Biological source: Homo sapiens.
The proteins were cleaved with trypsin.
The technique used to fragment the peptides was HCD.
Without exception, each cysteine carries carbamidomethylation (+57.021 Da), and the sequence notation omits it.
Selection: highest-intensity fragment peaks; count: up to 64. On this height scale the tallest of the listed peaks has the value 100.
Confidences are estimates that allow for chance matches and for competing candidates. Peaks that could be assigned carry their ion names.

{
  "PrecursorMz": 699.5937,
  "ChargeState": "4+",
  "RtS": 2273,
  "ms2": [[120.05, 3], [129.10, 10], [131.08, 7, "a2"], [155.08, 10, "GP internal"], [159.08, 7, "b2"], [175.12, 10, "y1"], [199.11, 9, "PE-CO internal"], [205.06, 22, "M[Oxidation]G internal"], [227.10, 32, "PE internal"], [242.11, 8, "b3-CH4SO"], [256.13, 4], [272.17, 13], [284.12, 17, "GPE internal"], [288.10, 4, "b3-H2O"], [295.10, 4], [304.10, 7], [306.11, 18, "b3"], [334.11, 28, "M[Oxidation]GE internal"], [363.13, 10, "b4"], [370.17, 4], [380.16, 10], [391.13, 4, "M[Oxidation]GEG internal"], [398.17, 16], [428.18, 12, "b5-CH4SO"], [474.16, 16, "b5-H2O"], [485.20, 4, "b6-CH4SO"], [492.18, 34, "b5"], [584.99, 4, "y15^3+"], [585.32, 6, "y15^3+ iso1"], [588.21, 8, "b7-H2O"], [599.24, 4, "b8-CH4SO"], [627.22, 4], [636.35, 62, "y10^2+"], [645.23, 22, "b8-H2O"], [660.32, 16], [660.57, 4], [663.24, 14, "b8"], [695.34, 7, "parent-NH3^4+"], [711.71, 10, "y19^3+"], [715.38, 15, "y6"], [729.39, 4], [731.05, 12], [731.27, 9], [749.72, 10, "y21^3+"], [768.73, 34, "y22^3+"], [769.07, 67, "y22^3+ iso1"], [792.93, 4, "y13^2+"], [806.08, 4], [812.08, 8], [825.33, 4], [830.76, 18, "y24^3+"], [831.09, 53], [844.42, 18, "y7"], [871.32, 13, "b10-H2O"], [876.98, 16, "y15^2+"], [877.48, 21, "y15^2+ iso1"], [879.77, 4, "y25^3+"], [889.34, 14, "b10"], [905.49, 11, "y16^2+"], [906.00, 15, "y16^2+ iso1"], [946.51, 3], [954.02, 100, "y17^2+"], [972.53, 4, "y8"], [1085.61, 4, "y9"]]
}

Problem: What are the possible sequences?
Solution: SAM[Oxidation]GEGGGPEPGPANAKWLKEGQNQLR
Reliability: 99%